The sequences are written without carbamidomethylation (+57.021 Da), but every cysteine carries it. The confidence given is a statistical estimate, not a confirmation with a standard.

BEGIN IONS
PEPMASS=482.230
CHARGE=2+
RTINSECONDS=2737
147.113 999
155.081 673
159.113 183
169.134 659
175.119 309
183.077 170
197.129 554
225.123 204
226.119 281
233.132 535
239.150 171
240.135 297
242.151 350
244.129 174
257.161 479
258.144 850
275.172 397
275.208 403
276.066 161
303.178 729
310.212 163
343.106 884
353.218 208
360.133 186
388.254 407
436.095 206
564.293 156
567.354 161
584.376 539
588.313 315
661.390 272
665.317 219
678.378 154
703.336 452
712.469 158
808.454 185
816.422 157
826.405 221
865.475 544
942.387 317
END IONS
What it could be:
* M[Oxidation]LN[Deamidated]GLDQR (prob. 0.99)
PTMs: oxidation on M1 and deamidation on N3; Molecular formula: C38H66N12O15S; Calculated mass: 962.4491 Da; Backbone bonds with an ion: 5 of 7; Measured neutral mass: 962.445 Da
Marked peaks: y1 at 175.119 | y2 at 303.178 | y5 at 588.313 | y6 at 703.336 | y7 at 816.422 | b2-CH4SO at 197.129 | a2 at 233.132

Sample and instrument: Origin (species): Rattus norvegicus. Experimental condition: strain: Sprague-Dawley; material: liver; treatment: none (standard diet alone); dose: 0 mg/kg body weight; medium: standard diet; time: 12 weeks. Enzyme: trypsin. Fragmentation: HCD; instrument: Q Exactive.